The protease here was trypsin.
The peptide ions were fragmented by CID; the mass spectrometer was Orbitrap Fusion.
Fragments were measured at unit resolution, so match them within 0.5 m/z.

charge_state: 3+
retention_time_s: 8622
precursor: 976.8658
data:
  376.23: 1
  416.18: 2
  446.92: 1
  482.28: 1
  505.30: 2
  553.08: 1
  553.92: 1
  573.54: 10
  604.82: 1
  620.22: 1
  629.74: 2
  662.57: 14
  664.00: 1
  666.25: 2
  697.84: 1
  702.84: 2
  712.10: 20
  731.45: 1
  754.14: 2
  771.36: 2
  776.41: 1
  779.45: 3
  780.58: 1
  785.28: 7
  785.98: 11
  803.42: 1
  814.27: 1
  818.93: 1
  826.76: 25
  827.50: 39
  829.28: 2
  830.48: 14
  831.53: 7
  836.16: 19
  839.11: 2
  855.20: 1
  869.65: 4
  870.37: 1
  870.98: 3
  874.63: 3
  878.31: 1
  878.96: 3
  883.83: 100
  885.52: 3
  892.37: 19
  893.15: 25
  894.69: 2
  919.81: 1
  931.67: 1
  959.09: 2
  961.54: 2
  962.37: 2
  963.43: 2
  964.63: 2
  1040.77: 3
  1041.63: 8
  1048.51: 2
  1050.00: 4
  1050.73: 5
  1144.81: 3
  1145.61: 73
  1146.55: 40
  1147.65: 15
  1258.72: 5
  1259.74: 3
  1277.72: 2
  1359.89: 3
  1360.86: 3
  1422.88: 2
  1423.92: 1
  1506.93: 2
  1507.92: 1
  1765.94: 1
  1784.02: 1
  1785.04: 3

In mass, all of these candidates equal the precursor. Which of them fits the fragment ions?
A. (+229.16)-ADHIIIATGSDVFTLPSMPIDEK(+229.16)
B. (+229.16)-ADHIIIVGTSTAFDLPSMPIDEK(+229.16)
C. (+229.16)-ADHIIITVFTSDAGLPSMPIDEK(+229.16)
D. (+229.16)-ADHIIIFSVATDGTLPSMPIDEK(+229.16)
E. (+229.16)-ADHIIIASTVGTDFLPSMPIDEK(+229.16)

(+229.16)-ADHIIIATGSDVFTLPSMPIDEK(+229.16), option A. Matching the b and y ions to the spectrum gives 30 for A, 19 for B, 19 for C, 21 for D and 22 for E.

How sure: 0.99
Labelled peaks: 883.83 (b15-H2O++) | 1145.61 (y8+) | 1146.55 (y8+ 13C) | 826.76 (b14-H2O++) | 712.10 (b12++) | 892.37 (b15++ or b6+) | 836.16 (b14++) | 830.48 (y5+) | 662.57 (b11++) | 573.54 (y8++) | 831.53 (y5+ 13C) | 1258.72 (y9+) | 1050.00 (b18++) | 1359.89 (y10+) | 1360.86 (y10+ 13C) | 874.63 (b6-H2O+) | 1259.74 (y9+ 13C) | 779.45 (b5+) | 505.30 (y2+) | 1506.93 (y11+) | 629.74 (y9++) | 1784.02 (b15+) | 1507.92 (y11+ 13C) | 780.58 (b5+ 13C)